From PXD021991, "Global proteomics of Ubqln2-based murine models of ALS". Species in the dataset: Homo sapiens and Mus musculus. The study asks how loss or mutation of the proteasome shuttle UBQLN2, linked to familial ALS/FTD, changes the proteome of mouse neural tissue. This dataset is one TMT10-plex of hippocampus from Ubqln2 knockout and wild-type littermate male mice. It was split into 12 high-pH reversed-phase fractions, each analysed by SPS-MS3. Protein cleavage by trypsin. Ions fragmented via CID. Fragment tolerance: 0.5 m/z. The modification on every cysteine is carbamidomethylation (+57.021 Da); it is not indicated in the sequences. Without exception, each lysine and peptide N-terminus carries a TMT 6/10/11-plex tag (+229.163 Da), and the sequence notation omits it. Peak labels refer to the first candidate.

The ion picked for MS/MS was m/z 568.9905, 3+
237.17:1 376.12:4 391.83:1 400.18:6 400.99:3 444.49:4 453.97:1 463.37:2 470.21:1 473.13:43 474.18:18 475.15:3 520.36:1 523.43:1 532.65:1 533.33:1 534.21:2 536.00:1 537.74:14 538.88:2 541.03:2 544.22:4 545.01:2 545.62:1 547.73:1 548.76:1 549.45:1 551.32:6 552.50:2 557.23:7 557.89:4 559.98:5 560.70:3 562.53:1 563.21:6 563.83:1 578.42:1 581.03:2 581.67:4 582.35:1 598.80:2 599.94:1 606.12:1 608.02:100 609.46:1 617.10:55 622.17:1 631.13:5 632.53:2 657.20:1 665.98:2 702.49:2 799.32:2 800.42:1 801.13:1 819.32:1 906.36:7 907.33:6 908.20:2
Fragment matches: 376.12 -> y1, 400.18 -> y6^2, 473.13 -> y2, 474.18 -> y2+i, 537.74 -> b10^2, 544.22 -> y3, 608.02 -> b12-H2O^2, 617.10 -> b12^2, 631.13 -> y4, 906.36 -> b8
Best hit: GVTASSSSPASAPK - 99%
Modifications: only the fixed ones
Formula: C67[13C]8H127N17[15N]2O25
Theoretical neutral mass: 1703.9460 Da
Share of listed intensity explained: 71%
Backbone bonds with an ion: 5 of 13
Protein: Neural cell adhesion molecule 1 (Ncam1, P13595)
Measured neutral mass: 1703.950 Da
Residues the ladder does not order: G1-S8, P9-A10